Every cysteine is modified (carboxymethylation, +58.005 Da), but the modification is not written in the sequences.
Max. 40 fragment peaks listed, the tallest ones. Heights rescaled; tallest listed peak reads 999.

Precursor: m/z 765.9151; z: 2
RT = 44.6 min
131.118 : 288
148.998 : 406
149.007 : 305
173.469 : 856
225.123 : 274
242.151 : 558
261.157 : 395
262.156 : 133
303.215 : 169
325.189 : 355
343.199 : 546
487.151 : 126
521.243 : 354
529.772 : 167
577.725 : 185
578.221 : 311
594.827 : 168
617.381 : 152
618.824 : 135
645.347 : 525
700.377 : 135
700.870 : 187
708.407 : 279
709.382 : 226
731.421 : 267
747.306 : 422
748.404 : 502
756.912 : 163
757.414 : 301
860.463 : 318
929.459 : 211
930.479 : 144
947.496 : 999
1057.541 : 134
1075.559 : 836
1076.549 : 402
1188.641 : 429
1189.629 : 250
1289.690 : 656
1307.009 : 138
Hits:
1) LQTLQSENSNLRK: near certain
Mass error: -0.3 ppm
Bonds covered: 9 of 12
Protein: ARF GTPase-activating protein GIT2 (GIT2, Q14161)
Organism: Homo sapiens
Measured neutral mass: 1529.816 Da
Stretches of unproven order: S9-L11, R12-K13
Peak labels: 225.12 [b2-NH3]; 242.15 [b2]; 303.22 [y2]; 325.19 [b3-H2O]; 343.20 [b3]; 529.77 [y9-NH3²⁺]; 594.83 [y10²⁺]; 617.38 [y5]; 645.35 [y11²⁺]; 700.38 [y12-H2O²⁺]; 700.87 [y12-NH3²⁺]; 709.38 [y12²⁺]; 731.42 [y6]; 756.91 [parent-H2O²⁺]; 757.41 [parent-NH3²⁺]; 860.46 [y7]; 930.48 [y8-NH3]; 947.50 [y8]; 1057.54 [y9-H2O]; 1075.56 [y9]; 1188.64 [y10]; 1289.69 [y11]

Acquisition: The sample comes from Homo sapiens. Recorded for this sample: material: immortalized podocytes, streptavidin pulldown; treatment: BioID bait Rac1; genotype: nucleotide-free mutant. The digesting enzyme was trypsin. These spectra were measured on Orbitrap Fusion.